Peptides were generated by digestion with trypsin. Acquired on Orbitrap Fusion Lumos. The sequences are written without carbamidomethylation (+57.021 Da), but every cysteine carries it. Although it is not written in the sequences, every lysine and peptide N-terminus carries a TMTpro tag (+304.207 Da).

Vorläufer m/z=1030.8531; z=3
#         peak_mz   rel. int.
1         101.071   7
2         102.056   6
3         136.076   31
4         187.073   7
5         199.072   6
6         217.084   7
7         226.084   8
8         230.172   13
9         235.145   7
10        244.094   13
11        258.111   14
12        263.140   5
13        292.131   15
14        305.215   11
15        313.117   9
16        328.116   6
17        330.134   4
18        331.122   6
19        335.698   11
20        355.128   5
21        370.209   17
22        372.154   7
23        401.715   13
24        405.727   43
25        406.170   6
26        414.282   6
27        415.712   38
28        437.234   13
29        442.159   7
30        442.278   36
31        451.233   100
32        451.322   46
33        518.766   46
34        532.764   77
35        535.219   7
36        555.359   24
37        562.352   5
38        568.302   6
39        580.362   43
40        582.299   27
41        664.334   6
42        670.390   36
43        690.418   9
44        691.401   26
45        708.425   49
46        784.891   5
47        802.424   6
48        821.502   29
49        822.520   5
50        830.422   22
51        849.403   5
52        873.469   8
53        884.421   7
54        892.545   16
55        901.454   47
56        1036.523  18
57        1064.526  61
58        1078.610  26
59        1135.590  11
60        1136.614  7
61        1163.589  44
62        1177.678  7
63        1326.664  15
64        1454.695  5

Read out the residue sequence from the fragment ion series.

In neutral form, the 3+ precursor at m/z 1030.8531 has a mass of 3089.537 Da.

Take water plus a proton (19.018) as the start and read the y series from the C-terminus:
y1 451.322: +432.304 = K(+304.21)
y2 580.362: +129.040 = E
y3 708.425: +128.063 = Q
y4 821.502: +113.077 = L/I
y5 892.545: +71.043 = A
y? 1078.610: +186.065 = possibly W, or A + D, or E + G
y? 1177.678: +99.068 = V
Last y ion to MH+: 1912.87 = a gap, left open

b ions: N-terminus first, starting mass one proton (1.007):
b1 442.278: +441.271 = H with the terminal +304.21
b2 555.359: +113.081 = L/I
b3 670.390: +115.031 = D
b4 830.422: +160.032 = C(+57.02)
b5 901.454: +71.032 = A
b6 1064.526: +163.072 = Y
b7 1163.589: +99.063 = V
b8 1326.664: +163.075 = Y

Between the cleavages of b 1326.664 and y 1177.678, by the precursor mass: 587.21 = a gap, left open

Together the steps give HLDCAYVY[587.21 Da]V[186.065 Da]ALQEK, with each open stretch written as its mass. Mass does not tell L from I, so L stands for either.

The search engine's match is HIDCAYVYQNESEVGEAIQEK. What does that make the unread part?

587.21 = QNESE (calculated 587.219)
186.065 = GE (calculated 186.064)
Peptide mass: 3089.526 Da (calculated).

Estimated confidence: 0.99
Identified fragments: immonium Q 101.07; immonium E 102.06; immonium Y 136.08; internal GE 187.07; internal ES-H2O 199.07; internal ES 217.08; internal NE-H2O 226.08; internal YV-CO 235.15; internal NE 244.09; internal QE 258.11; internal YV 263.14; internal YQ 292.13; whole tag 305.22; b3^2 335.70; internal QNE 372.15; internal YQN 406.17; a1 414.28; b4^2 415.71; b1 442.28; b5^2 451.23; y1 451.32; b6^2 532.76; internal YQNE 535.22; b2 555.36; y2-H2O 562.35; y2 580.36; b7^2 582.30; b3 670.39; y3-H2O 690.42; y3-NH3 691.40; y3 708.43; b10^2 784.89; a4 802.42; y4 821.50; b4 830.42; b11^2 849.40; y5 892.55; b5 901.45; a6 1036.52; b6 1064.53; y7 1078.61; a7 1135.59; b7 1163.59; y8 1177.68; b8 1326.66; b9 1454.70